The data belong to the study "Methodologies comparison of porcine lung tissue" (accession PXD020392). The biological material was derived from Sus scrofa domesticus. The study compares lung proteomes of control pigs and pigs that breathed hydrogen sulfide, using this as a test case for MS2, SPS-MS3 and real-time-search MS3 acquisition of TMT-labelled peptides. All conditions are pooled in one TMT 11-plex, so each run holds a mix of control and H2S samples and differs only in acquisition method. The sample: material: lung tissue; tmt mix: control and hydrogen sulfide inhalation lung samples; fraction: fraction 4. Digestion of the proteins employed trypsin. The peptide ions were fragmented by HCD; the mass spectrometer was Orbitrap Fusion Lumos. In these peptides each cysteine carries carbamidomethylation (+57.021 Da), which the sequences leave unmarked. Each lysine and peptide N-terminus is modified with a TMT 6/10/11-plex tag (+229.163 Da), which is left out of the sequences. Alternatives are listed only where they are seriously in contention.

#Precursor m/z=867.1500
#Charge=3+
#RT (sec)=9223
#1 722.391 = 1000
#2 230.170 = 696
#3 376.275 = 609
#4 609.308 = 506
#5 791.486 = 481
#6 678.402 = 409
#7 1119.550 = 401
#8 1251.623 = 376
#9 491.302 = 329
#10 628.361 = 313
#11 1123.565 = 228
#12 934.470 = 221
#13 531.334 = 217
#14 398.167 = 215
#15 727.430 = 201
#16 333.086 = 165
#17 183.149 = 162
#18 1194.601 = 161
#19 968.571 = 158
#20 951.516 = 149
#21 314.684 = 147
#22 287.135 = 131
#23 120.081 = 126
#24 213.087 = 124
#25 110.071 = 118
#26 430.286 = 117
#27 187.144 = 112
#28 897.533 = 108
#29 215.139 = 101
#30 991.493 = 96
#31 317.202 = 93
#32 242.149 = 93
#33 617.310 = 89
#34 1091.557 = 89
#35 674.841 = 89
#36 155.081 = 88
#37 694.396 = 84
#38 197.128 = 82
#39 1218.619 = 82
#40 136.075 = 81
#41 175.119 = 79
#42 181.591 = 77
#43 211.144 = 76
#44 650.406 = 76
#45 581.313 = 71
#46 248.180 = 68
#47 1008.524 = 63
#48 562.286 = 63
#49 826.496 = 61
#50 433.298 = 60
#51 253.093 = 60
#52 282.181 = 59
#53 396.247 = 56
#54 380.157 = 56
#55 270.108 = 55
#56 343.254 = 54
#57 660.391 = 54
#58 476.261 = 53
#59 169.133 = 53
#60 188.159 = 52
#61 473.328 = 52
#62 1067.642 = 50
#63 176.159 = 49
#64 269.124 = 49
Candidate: SITFLCGDAGPLAVAAVVHDK
Confidence: high, 99%
PTMs: only the fixed ones
Chemical formula: C111[13C]8H193N27[15N]2O33S
Theoretical neutral mass: 2598.4245 Da
Precursor mass error: +1.4 ppm
Intensity explained: 60%
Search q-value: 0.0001
Observed mass: 2598.428 Da
Residues whose order the peaks leave open: G7-D8, P11-A13
Ions assigned: 376.275 -> y1, 491.302 -> y2, 628.361 -> y3, 314.684 -> y3 2+, 727.430 -> y4, 826.496 -> y5, 897.533 -> y6, 968.571 -> y7, 1067.642 -> y8, 317.202 -> b1, 430.286 -> b2, 531.334 -> b3, 678.402 -> b4, 791.486 -> b5, 951.516 -> b6, 1123.565 -> b8, 1194.601 -> b9, 1251.623 -> b10, 660.391 -> b4-H2O, 650.406 -> a4, 155.081 -> internal GP, 183.149 -> internal PL-CO, 187.144 -> internal IT-CO, 197.128 -> internal IT-H2O, 211.144 -> internal PL, 215.139 -> internal IT, 242.149 -> internal AVA, 253.093 -> internal HD, 282.181 -> internal PLA, 333.086 -> internal CGD, 110.071 -> imm(H), 120.081 -> imm(F), 230.170 -> cleaved tag